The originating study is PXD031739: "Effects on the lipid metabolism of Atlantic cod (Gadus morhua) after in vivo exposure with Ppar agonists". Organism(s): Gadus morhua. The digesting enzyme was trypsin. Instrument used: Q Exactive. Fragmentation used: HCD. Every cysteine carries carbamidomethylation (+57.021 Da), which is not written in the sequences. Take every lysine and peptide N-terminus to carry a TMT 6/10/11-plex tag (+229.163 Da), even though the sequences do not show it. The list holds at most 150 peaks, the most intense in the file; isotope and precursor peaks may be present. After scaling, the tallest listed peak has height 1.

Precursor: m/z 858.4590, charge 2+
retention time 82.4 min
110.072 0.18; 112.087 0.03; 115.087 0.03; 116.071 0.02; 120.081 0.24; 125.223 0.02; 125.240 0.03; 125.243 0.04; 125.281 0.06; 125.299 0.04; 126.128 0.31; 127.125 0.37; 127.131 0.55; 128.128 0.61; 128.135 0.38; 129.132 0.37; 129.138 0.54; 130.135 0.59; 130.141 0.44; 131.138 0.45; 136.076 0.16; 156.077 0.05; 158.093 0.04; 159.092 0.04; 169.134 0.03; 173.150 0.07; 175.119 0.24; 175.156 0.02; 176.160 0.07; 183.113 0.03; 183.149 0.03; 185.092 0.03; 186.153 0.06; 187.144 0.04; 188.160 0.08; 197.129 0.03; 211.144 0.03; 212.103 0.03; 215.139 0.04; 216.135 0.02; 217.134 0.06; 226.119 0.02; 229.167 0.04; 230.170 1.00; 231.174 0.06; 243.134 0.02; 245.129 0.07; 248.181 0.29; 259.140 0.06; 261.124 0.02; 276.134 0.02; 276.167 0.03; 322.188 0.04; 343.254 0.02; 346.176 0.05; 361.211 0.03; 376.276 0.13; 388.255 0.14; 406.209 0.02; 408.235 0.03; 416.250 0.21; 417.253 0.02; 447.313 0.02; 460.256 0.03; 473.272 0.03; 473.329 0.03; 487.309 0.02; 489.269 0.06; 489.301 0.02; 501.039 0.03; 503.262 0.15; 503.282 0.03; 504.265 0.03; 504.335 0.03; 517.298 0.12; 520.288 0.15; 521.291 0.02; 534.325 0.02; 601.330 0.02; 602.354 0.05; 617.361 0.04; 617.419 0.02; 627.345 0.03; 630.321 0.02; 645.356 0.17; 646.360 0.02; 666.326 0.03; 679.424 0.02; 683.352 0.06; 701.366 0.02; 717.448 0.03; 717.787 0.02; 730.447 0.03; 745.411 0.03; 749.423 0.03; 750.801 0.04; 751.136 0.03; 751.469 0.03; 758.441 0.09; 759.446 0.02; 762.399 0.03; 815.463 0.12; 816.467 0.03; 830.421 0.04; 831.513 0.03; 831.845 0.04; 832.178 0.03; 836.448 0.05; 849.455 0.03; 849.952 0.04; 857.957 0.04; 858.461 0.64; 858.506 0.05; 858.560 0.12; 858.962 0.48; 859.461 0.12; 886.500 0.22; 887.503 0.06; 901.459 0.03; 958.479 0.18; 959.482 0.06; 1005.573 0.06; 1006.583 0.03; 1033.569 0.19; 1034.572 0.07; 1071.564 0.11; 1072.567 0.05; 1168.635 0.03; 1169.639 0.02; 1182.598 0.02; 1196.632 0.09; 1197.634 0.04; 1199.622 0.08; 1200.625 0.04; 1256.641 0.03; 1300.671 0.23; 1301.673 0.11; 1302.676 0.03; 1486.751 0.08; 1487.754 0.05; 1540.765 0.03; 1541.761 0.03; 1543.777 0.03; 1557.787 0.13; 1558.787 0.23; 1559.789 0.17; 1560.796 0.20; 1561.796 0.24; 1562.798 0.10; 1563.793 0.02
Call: WTQLGAFYPFTR (prob. 0.99)
Mods: only the fixed ones
Share of listed intensity explained: 74%
Observed mass: 1714.903 Da
Ion assignments: 112.087 imm. R-NH3 | 120.081 imm. F | 126.128 reporter | 127.125 reporter | 127.131 reporter | 128.128 reporter | 128.135 reporter | 129.132 reporter | 129.138 reporter | 130.135 reporter | 130.141 reporter | 131.138 reporter | 136.076 imm. Y | 158.093 y1-NH3 | 159.092 imm. W | 175.119 y1 | 217.134 int PF-CO | 230.170 cleaved tag | 231.174 cleaved tag iso1 | 245.129 int PF | 259.140 y2-NH3 | 261.124 int YP | 276.134 int GAF | 276.167 y2 | 346.176 int PFT | 388.255 a1 | 406.209 y3-NH3 | 416.250 b1 | 417.253 b1 iso1 | 489.301 a2 | 503.262 y4-NH3 | 504.265 y4-NH3 iso1 | 517.298 b2 | 520.288 y4 | 521.291 y4 iso1 | 617.361 a3 | 627.345 b3-H2O | 645.356 b3 | 646.360 b3 iso1 | 666.326 y5-NH3 | 683.352 y5 | 730.447 a4 | 758.441 b4 | 759.446 b4 iso1 | 815.463 b5 | 816.467 b5 iso1 | 830.421 y6 | 849.455 precursor-H2O++ | 849.952 precursor-NH3++ | 858.461 precursor++ | 858.506 a6 | 858.962 precursor++ iso1 | 859.461 precursor++ iso2 | 886.500 b6 | 887.503 b6 iso1 | 901.459 y7 | 958.479 y8 | 959.482 y8 iso1 | 1005.573 a7 | 1006.583 a7 iso1 | 1033.569 b7 | 1034.572 b7 iso1 | 1071.564 y9 | 1072.567 y9 iso1 | 1168.635 a8 | 1169.639 a8 iso1 | 1182.598 y10-NH3 | 1196.632 b8 | 1197.634 b8 iso1 | 1199.622 y10 | 1200.625 y10 iso1 | 1300.671 y11 | 1301.673 y11 iso1 | 1302.676 y11 iso2